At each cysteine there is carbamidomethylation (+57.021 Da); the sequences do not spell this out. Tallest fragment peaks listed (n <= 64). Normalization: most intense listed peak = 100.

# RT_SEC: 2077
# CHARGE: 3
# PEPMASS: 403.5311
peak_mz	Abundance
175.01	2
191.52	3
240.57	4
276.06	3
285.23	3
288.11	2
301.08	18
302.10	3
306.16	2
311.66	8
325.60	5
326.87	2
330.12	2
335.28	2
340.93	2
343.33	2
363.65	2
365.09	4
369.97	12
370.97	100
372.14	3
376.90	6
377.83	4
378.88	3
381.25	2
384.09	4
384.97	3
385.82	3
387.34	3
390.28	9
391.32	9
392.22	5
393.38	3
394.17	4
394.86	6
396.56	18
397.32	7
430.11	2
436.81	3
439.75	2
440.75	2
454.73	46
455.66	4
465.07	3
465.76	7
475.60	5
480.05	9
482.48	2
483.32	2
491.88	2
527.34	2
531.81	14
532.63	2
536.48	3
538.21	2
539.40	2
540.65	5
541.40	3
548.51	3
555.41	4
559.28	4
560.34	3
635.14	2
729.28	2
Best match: RRS[+79.9663]GLEEPGK
Posterior probability: 0.95
Lower-ranked matches: n/a
Mods: phosphorylation on S3 | Formula: C46H82N17O19P | Theoretical neutral mass: 1207.5711 Da | Explained intensity: 49% | Bond coverage: 5 of 9 | Source protein: Liprin-alpha-3 (Ppfia3, P60469) | Protein positions: 205-214 | Taxon: Mus musculus | Neutral mass: 1207.571 Da | Residues the ladder does not order: R1-S3, G4-L5, P8-G9
Matched peaks: a2+ 285.23; y3+ 301.08; parent-H3PO4+++ 370.97; b6++ 390.28; b7++ 454.73; b3+ 480.05; b9++ 531.81; y5+ 559.28

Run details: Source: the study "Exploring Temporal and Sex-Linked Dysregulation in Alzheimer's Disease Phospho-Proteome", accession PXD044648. The sample is from Mus musculus. The sample: material: hippocampus; time: 9 months of age; extract: TiO2-enriched phosphopeptides. The digest was prepared with trypsin. Fragmentation by CID; spectra measured on LTQ Orbitrap Elite. Fragments were measured at unit resolution, so match them within 0.5 m/z.